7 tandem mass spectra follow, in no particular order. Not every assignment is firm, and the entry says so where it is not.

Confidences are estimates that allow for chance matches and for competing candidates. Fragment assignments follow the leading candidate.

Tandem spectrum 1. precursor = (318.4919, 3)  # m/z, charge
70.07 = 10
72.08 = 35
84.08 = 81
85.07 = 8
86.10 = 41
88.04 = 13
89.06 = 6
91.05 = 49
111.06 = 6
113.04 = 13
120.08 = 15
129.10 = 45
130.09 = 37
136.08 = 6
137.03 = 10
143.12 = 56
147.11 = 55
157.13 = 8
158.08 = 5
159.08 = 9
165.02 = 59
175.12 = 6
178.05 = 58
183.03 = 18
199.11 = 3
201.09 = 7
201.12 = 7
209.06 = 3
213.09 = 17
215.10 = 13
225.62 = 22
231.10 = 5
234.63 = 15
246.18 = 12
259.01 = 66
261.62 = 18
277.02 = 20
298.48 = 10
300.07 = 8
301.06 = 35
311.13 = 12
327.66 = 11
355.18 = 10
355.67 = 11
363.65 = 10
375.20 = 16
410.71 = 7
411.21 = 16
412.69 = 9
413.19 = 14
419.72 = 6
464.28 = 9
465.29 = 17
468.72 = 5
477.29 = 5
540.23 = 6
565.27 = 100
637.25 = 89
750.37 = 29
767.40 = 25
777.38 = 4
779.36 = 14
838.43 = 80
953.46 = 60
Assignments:
ion	m/z
y1	147.11
y2	246.18
y6^2+	327.66
y7	767.40
y8	838.43
y8^2+	419.72
b6	637.25
y1-H2O	129.10
y1-NH3	130.09
y7-NH3	750.37
y7-H2O^2+	375.20
y8-H2O^2+	410.71
y8-NH3^2+	411.21
a1	88.04
a2	159.08
parent	953.46
V immonium	72.08
K-NH3 immonium	84.08
L/I immonium	86.10
Sequence: DAILADAVK + a calcium ion in place of two protons (+37.947 Da) (site open) - strong

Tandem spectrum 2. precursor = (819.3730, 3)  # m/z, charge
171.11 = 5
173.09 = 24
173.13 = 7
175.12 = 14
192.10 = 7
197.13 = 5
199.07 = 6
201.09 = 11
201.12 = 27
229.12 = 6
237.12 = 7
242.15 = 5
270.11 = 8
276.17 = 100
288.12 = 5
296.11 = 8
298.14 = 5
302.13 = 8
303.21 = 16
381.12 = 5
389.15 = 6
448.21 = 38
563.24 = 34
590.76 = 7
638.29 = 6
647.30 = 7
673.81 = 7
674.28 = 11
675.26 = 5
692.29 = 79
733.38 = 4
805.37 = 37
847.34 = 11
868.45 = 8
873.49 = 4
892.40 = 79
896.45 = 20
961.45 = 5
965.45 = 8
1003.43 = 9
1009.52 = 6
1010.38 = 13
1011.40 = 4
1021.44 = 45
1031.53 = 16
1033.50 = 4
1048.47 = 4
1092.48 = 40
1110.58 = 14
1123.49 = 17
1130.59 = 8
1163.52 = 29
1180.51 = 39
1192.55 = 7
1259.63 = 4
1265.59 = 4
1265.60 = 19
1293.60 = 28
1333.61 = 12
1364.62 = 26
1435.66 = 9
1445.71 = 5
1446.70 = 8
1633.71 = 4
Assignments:
ion	m/z
y1	175.12
y2	276.17
y4	448.21
y5	563.24
y6	692.29
y7	805.37
y8	892.40
y9	1021.44
y10	1092.48
y11	1163.52
y13	1333.61
y14	1446.70
b2	173.09
b3	302.13
b7	847.34
b9	1123.49
b10	1180.51
b10^2+	590.76
b11	1293.60
b11^2+	647.30
b12	1364.62
b13	1435.66
y6-H2O	674.28
y6-NH3	675.26
y9-H2O	1003.43
b11-H2O^2+	638.29
b12-H2O^2+	673.81
a11	1265.59
int. LG	171.11
int. SI-CO	173.13
int. AE	201.09
int. SI	201.12
int. GLA	242.15
int. AES-H2O	270.11
int. AES	288.12
Sequence: TAETC[+57.0215]FHYLGLAAESIEDGDTR - very strong
Share of listed intensity explained: 78%
From protein: Allantoinase (BJF96_g5799, A0A2J8C1N8)

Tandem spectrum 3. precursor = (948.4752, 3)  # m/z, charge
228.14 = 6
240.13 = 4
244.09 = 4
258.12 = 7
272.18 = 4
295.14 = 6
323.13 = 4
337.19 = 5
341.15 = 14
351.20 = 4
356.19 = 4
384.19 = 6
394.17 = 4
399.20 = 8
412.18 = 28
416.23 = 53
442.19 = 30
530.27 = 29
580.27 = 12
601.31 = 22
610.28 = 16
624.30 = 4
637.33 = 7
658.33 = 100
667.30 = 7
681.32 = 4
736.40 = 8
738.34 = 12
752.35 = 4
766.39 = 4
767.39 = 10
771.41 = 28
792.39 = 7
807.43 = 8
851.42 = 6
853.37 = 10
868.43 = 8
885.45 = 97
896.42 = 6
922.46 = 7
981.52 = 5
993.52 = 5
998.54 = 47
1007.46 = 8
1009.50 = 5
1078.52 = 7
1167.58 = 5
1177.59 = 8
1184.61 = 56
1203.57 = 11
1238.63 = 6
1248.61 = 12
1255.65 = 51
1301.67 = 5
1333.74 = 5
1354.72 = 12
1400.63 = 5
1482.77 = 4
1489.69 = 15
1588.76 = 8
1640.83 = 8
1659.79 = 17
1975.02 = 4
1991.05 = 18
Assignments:
ion	m/z
y4	416.23
y5	530.27
y6	601.31
y7	658.33
y8	771.41
y9	885.45
y10	998.54
y11	1184.61
y12	1255.65
y13	1354.72
y15	1482.77
y17	1640.83
y21	1991.05
b3	244.09
b4	341.15
b5	412.18
b7	580.27
b8	667.30
b9	738.34
b10	853.37
b14	1203.57
b18	1489.69
b19	1588.76
b20	1659.79
y4-NH3	399.20
y9-NH3	868.43
y10-NH3	981.52
y11-NH3	1167.58
y12-NH3	1238.63
b4-H2O	323.13
b5-H2O	394.17
b17-H2O	1400.63
a5	384.19
int. LN	228.14
int. APA	240.13
int. AW	258.12
int. APAP	337.19
int. PGPV	351.20
int. NLGA	356.19
int. PASAD	442.19
Sequence: GDAPAPASADPGPVGTGAVAWLNLGANPGSR - very strong
Share of listed intensity explained: 83%
From protein: Malate dehydrogenase (BJF96_g5212, A0A366NI16)

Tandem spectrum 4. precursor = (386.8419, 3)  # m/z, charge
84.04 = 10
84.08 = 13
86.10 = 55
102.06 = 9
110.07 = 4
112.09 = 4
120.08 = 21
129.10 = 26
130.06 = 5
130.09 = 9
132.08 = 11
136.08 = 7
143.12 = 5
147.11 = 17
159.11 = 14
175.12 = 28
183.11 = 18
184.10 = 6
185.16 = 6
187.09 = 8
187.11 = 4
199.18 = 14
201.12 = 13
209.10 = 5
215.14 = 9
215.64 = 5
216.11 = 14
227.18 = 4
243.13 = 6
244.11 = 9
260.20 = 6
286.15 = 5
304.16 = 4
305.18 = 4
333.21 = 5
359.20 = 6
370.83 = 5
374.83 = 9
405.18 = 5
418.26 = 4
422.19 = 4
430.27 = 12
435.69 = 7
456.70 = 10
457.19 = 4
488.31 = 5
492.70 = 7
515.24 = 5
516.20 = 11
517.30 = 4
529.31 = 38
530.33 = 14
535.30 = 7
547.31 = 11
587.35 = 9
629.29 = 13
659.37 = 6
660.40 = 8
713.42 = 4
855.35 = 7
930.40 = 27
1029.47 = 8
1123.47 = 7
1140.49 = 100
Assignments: no assignments
Sequence: no reliable match

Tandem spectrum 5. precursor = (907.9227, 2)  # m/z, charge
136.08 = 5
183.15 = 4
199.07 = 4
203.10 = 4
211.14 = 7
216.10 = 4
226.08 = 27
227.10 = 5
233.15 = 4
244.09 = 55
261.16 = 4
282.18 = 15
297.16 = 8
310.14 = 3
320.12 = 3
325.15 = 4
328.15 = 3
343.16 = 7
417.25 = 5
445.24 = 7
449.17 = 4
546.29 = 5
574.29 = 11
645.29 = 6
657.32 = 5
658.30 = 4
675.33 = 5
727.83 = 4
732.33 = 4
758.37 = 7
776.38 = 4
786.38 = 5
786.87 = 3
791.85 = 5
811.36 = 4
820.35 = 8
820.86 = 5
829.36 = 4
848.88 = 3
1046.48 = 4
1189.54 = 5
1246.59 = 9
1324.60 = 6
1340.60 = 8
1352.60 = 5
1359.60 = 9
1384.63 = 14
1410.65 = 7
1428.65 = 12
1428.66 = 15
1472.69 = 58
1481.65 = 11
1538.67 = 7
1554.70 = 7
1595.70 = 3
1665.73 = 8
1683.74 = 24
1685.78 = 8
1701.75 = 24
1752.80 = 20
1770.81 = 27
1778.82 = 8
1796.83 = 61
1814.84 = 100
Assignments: no assignments
Sequence: no reliable match

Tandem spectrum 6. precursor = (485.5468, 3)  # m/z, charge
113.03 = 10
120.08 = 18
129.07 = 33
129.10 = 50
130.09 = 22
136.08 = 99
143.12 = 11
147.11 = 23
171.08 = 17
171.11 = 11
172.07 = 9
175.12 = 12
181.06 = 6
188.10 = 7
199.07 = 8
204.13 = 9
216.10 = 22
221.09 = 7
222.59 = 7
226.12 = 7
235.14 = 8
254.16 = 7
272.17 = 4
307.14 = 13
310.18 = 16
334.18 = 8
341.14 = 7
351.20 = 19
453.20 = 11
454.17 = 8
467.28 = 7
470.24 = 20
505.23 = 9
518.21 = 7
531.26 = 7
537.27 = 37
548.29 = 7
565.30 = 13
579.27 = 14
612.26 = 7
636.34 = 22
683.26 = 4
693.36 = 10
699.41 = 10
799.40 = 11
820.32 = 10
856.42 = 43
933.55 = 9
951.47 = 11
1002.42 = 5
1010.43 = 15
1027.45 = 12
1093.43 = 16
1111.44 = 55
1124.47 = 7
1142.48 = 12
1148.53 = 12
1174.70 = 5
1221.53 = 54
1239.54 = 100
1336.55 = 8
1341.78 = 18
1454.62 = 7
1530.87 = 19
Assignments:
ion	m/z
y1	147.11
y2	307.14
y4	548.29
y8	1027.45
y9	1142.48
y10	1239.54
b2	216.10
y1-H2O	129.10
y1-NH3	130.09
y4-NH3	531.26
y8-NH3	1010.43
y8-H2O^2+	505.23
y9-H2O	1124.47
y10-H2O	1221.53
y11-NH3	1336.55
b2-NH3	199.07
a2	188.10
parent	1454.62
int. PDQ	341.14
Sequence: TNPDQVVDQIC[+57.0215]K and a calcium ion in place of two protons (+37.947 Da), position not fixed by the fragments - strong
From protein: Small ribosomal subunit protein uS15 N-terminal domain-containing protein (BJF96_g7501, A0A2J8EFI2)

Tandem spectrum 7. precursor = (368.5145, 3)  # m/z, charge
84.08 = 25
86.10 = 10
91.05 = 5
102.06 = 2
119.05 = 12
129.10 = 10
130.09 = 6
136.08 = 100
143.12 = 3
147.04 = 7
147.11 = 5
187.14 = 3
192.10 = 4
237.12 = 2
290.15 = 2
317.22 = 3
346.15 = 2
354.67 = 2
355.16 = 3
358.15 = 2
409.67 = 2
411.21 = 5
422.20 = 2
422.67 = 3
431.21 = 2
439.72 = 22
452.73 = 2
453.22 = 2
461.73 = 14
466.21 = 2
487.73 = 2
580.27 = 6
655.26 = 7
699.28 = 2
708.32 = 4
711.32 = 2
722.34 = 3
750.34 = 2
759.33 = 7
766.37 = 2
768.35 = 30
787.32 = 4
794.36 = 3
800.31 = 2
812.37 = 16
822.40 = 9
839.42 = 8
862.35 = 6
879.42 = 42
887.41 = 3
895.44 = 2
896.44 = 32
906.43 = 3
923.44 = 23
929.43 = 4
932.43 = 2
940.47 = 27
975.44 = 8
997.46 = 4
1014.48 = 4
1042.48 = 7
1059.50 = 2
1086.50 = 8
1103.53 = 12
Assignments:
ion	m/z
y1	147.11
y3	317.22
y7	839.42
y8	940.47
b6	787.32
y1-H2O	129.10
y1-NH3	130.09
y5-NH3	580.27
y5-H2O^2+	290.15
y6-H2O	708.32
y6-H2O^2+	354.67
y7-NH3	822.40
y7-H2O^2+	411.21
y8-NH3	923.44
y8-H2O^2+	461.73
a2	237.12
a6	759.33
parent	1103.53
K-NH3 immonium	84.08
L/I immonium	86.10
E immonium	102.06
Y immonium	136.08
Sequence: YTLELEGLK + a calcium ion in place of two protons (+37.947 Da) (site open) - strong
From protein: 60S ribosomal protein L27 (BJF96_g5048, A0A2J8EWI2)

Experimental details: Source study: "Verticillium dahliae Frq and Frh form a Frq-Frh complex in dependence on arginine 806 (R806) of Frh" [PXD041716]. Origin (species): Verticillium dahliae JR2. Digest: trypsin. The instrument in this experiment was Q Exactive HF. Fragment m/z values are singly charged equivalents where a charge could be assigned, and as recorded otherwise.